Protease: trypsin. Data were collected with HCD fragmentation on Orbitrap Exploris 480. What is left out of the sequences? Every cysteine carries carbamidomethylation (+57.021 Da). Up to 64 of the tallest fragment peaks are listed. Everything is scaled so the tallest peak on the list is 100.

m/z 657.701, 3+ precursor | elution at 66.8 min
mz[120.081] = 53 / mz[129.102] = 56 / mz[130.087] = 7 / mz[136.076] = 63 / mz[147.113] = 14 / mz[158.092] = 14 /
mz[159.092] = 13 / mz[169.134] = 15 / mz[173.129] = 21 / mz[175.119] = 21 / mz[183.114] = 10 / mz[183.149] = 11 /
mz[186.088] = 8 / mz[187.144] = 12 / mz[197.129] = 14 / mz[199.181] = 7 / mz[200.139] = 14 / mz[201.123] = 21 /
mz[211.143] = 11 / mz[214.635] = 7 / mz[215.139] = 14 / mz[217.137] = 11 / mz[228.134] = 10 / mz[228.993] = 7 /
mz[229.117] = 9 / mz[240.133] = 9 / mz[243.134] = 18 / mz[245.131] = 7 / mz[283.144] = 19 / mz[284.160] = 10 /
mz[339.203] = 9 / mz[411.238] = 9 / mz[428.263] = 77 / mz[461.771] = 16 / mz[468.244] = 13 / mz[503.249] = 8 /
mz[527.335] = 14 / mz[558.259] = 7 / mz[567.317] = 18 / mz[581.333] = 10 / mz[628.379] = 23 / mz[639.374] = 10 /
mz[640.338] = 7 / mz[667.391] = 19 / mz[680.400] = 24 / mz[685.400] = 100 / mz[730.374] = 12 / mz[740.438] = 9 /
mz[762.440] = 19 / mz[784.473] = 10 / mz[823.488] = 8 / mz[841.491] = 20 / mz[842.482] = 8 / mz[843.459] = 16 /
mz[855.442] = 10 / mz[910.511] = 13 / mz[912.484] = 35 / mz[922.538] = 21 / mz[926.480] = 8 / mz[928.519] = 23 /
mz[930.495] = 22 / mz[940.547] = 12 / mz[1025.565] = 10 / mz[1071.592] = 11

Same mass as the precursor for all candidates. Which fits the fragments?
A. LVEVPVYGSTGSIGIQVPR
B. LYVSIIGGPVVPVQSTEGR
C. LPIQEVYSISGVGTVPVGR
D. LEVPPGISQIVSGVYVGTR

Option: C; peptide: LPIQEVYSISGVGTVPVGR.

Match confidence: 99%
Peak annotations:
| m/z | ion |
|---|---|
| 175.119 | y1 |
| 428.263 | y4 |
| 214.635 | y4^2+ |
| 527.335 | y5 |
| 628.379 | y6 |
| 685.400 | y7 |
| 784.473 | y8 |
| 841.491 | y9 |
| 928.519 | y10 |
| 211.143 | b2 |
| 581.333 | b5 |
| 680.400 | b6 |
| 843.459 | b7 |
| 930.495 | b8 |
| 158.092 | y1-17 |
| 411.238 | y4-17 |
| 667.391 | y7-18 |
| 823.488 | y9-18 |
| 910.511 | y10-18 |
| 912.484 | b8-18 |
| 1025.565 | b9-18 |
| 183.149 | a2 |
| 169.134 | internal VP-28 |
| 173.129 | internal SI-28 |
| 183.114 | internal SI-18 |
| 197.129 | internal VP |
| 201.123 | internal SI |
| 229.117 | internal EV |
| 339.203 | internal PIQ |
| 468.244 | internal PIQE |
| 567.317 | internal PIQEV |
| 730.374 | internal PIQEVY |
| 136.076 | Imm-Y |